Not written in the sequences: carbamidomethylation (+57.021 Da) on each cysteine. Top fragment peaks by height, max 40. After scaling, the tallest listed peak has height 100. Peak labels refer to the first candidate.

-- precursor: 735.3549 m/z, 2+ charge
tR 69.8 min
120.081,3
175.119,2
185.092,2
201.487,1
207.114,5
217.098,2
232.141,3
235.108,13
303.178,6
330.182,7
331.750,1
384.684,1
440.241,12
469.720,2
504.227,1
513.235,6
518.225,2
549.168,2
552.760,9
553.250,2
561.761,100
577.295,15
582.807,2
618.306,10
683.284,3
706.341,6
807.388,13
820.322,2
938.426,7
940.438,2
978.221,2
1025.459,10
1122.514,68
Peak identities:
ion	m/z
y(10) 2+	561.761
y(10)	1122.514
y(5)	577.295
b(2)	235.108
y(7)	807.388
y(4)	440.241
y(11) 2+	618.306
y(9)	1025.459
y(10)-H2O 2+	552.760
b(3)-H2O	330.182
y(8)	938.426
y(3)	303.178
y(9) 2+	513.235
y(6)	706.341
a(2)	207.114
y(2)	232.141
immonium F	120.081
internal PSMTEH	683.284
y(8) 2+	469.720
b(2)-H2O	217.098
internal PS	185.092
y(1)	175.119
y(10)-NH3 2+	553.250
y(9)-H2O 2+	504.227
Peptide matches:
1. FSIPSMTEHHAGR [likely]
2. FSIPSMTQ[Deamidated]HHAGR [unlikely]
Another sequence also explains some of the peaks.
Precursor neutral mass: 1468.695 Da

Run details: Species sampled: Homo sapiens. Proteins were cut into peptides with trypsin. Fragmentation mode: HCD.